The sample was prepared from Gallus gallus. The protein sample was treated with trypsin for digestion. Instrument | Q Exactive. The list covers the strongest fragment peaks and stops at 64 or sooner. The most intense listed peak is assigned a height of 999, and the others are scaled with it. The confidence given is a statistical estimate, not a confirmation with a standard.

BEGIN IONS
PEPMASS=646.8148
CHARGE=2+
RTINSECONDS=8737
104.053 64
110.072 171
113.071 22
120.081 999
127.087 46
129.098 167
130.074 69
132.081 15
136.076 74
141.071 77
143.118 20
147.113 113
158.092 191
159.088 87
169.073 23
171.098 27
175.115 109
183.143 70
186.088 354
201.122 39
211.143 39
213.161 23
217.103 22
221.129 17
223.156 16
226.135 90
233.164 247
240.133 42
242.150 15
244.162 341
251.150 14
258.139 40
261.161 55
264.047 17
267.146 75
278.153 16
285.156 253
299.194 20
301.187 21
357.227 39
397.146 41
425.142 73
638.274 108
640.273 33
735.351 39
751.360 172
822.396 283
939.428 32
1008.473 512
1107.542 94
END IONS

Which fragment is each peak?
* 638.274 = y5
* 751.360 = y6 +L
* 822.396 = y7 +A
* 1008.473 = y8 +W
* 1107.542 = y9 +V
* 186.088 = b2 +NA
* 285.156 = b3 +V
* 267.146 = b3-H2O
* 158.092 = a2

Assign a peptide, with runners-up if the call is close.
{"NAVWALSNLC[Methylthio]R": "near certain, 99%"}